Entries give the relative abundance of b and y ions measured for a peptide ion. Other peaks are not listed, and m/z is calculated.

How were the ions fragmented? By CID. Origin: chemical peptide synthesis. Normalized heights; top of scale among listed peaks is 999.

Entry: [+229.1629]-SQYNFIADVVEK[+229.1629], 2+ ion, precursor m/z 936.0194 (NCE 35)
317.202 70 b1
376.276 370 y1
445.261 180 b2
505.318 340 y2
604.387 310 y3
608.324 170 b3
703.455 999 y4
722.367 340 b4
818.482 290 y5
869.435 519 b5
889.519 579 y6
982.520 430 b6
1002.603 290 y7
1053.557 240 b7
1149.672 200 y8
1168.584 919 b8
1263.715 210 y9
1267.652 250 b9
1366.720 210 b10
1426.778 140 y10
1495.763 230 b11
1554.837 60 y11

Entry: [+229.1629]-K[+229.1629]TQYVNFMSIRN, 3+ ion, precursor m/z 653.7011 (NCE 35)
294.218 59 b1^2
344.742 59 b2^2
402.246 39 y3
408.771 431 b3^2
441.219 20 y7^2
489.278 157 y4
490.753 647 y8^2
539.837 490 b5^2
572.284 98 y9^2
587.428 431 b1
596.858 999 b6^2
620.318 431 y5
636.314 255 y10^2
670.392 529 b7^2
686.838 20 y11^2
688.476 39 b2
735.913 372 b8^2
767.387 176 y6
779.429 411 b9^2
816.534 59 b3
835.971 176 b10^2
881.430 294 y7
979.598 39 b4
980.498 118 y8
1078.666 59 b5
1143.562 78 y9
1372.668 39 y11

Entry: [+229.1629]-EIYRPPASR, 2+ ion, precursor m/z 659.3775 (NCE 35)
262.151 14 y2
333.188 14 y3
342.201 14 y6^2
359.213 400 b1
396.234 57 b4^2
423.733 14 y7^2
430.241 43 y4
444.761 114 b5^2
472.297 271 b2
480.275 742 y8^2
493.287 43 b6^2
527.294 985 y5
528.806 114 b7^2
572.322 999 b8^2
635.360 414 b3
683.395 43 y6
791.461 714 b4
846.458 100 y7
888.514 29 b5
959.542 185 y8
1056.604 57 b7
1143.636 371 b8

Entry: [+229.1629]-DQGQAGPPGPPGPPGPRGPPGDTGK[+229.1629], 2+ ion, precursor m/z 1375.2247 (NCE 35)
433.297 11 y2
473.256 22 b2
530.277 44 b3
534.345 329 y3
649.372 11 y4
658.336 198 b4
706.393 11 y5
729.373 230 b5
759.915 11 y14^2
786.394 296 b6
803.446 44 y6
856.968 55 y16^2
883.447 110 b7
885.478 88 y17^2
896.968 11 b17^2
900.499 99 y7
925.479 33 b18^2
934.005 44 y18^2
957.520 121 y8
974.005 77 b19^2
980.500 44 b8
982.531 252 y19^2
1011.042 187 y20^2
1022.532 22 b20^2
1037.521 209 b9
1046.561 132 y21^2
1051.042 22 b21^2
1108.556 999 b22^2
1110.590 44 y22^2
1134.574 44 b10
1139.100 110 y23^2
1159.080 11 b23^2
1187.590 44 b24^2
1203.130 626 y24^2
1210.674 55 y10
1267.696 44 y11
1288.648 187 b12
1461.801 143 y13
1518.823 77 y14
1539.775 55 b15
1615.875 110 y15
1712.928 198 y16
1769.950 99 y17
1792.929 66 b17
1849.951 88 b18
1867.002 121 y18
1947.003 44 b19
1964.055 154 y19

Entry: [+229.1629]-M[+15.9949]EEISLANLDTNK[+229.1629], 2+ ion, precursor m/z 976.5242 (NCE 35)
591.366 999 y3
635.291 166 b3
706.393 166 y4
748.375 166 b4
819.477 166 y5
933.520 333 y6
948.491 166 b6
1004.557 500 y7
1019.528 166 b7
1204.673 500 y9
1317.758 166 y10
1361.682 666 b10
1446.800 166 y11

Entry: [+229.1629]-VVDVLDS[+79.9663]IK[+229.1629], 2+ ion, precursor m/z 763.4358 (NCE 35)
329.239 220 b1
376.276 809 y1
386.196 40 y4^2
428.307 190 b2
442.738 30 y5^2
489.360 599 y2
492.272 30 y6^2
543.334 999 b3
549.786 60 y7^2
599.320 90 y8^2
642.402 470 b4
656.358 340 y3
755.486 400 b5
771.385 50 y4
870.513 909 b6
884.469 160 y5
983.538 270 y6
1037.512 60 b7
1098.565 80 y7
1150.596 150 b8
1197.633 100 y8

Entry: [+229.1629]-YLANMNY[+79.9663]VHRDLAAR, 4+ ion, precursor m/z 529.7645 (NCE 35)
215.642 20 y4^2
246.156 20 y2
317.193 20 y3
351.206 60 y6^2
393.234 40 b1
394.192 40 y9^3
419.736 100 y7^2
430.277 50 y4
432.207 110 y10^3
469.270 260 y8^2
475.887 290 y11^3
506.318 230 b2
513.901 320 y12^3
537.580 10 y13^3
545.304 20 y5
562.927 30 b11^3
577.355 230 b3
600.622 20 b12^3
624.301 10 b13^3
647.806 999 y10^2
691.398 420 b4
708.323 20 b9^2
713.326 300 y11^2
770.348 90 y12^2
822.438 50 b5

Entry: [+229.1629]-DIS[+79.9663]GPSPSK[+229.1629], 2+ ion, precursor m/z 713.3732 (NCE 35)
345.197 330 b1
376.276 220 y1
401.237 20 y6^2
458.281 190 b2
463.308 50 y2
541.278 20 y8^2
560.361 330 y3
625.280 70 b3
647.393 70 y4
682.301 280 b4
744.445 220 y5
801.467 999 y6
866.386 50 b6
963.439 10 b7
968.465 70 y7
1050.471 40 b8
1081.549 60 y8

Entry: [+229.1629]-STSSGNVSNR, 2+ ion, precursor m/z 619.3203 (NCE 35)
175.119 80 y1
289.162 200 y2
295.156 20 y5^2
317.202 310 b1
323.667 80 y6^2
376.194 110 y3
418.250 190 b2
461.223 30 y9^2
475.262 280 y4
505.282 270 b3
589.305 260 y5
592.314 430 b4
646.327 170 y6
649.335 190 b5
733.359 290 y7
763.378 889 b6
820.391 380 y8
862.447 999 b7
921.438 659 y9
949.479 519 b8
1063.522 639 b9

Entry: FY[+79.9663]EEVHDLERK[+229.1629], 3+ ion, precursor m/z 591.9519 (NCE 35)
266.692 50 y2^2
331.213 20 y3^2
376.276 100 y1
387.755 490 y4^2
391.105 240 b2
445.269 160 y5^2
500.676 20 b7^2
513.798 669 y6^2
520.148 130 b3
532.377 40 y2
557.218 30 b8^2
563.333 440 y7^2
621.739 10 b9^2
627.854 430 y8^2
649.191 110 b4
692.375 999 y9^2
699.790 20 b10^2
748.259 30 b5
774.503 20 y4
813.890 260 y10^2
885.318 30 b6
1000.345 100 b7
1026.589 10 y6

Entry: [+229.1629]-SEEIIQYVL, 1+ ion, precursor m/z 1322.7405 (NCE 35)
446.245 130 b2
575.287 569 b3
688.371 649 b4
801.456 709 b5
929.514 999 b6
1092.578 839 b7
1191.646 639 b8

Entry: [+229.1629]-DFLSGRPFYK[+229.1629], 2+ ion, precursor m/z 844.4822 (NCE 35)
345.197 50 b1
376.276 50 y1
492.266 50 b2
539.339 30 y2
605.350 50 b3
656.848 10 b9^2
672.387 999 y9^2
686.407 10 y3
692.382 30 b4
749.403 20 b5
783.460 230 y4
905.504 80 b6
939.561 10 y5
996.583 30 y6
1083.615 60 y7
1149.625 10 b8
1196.699 30 y8
1312.689 20 b9
1343.767 50 y9

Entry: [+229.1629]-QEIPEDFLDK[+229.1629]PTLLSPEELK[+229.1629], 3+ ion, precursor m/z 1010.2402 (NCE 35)
358.229 70 b1
376.276 80 y1
487.271 290 b2
489.360 80 y2
600.355 390 b3
618.402 70 y3
747.445 20 y4
826.451 50 b5
837.461 260 b10^2
844.498 330 y5
857.032 999 y11^2
885.988 30 b11^2
914.545 70 y12^2
931.530 280 y6
936.511 90 b12^2
941.478 310 b6
971.087 50 y13^2
993.053 120 b13^2
1044.614 330 y7
1044.621 340 y14^2
1049.595 280 b14^2
1088.546 30 b7
1093.111 130 b15^2
1102.135 70 y15^2
1157.698 70 y8
1166.656 10 y16^2
1201.630 40 b8
1206.159 100 b17^2
1215.183 599 y17^2
1258.746 50 y9
1270.680 110 b18^2
1271.725 190 y18^2
1316.657 569 b9
1327.223 100 b19^2
1336.246 80 y19^2
1355.798 300 y10
1673.915 20 b10
1713.056 30 y11
1828.083 10 y12

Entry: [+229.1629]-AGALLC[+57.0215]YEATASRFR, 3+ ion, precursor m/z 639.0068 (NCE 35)
239.648 40 y3^2
283.164 40 y4^2
301.207 80 b1
318.682 80 y5^2
322.187 120 y2
358.229 80 b2
369.206 80 y6^2
404.725 519 y7^2
429.266 360 b3
469.246 240 y8^2
542.350 999 b4
550.778 160 y9^2
565.320 120 y4
630.793 200 y10^2
655.434 759 b5
687.335 80 y11^2
737.405 200 y6
743.877 80 y12^2
779.396 120 y13^2
797.416 639 b13^2
808.442 639 y7
815.465 679 b6
870.951 400 b14^2
937.485 80 y8
978.528 200 b7
1107.571 240 b8
1178.608 40 b9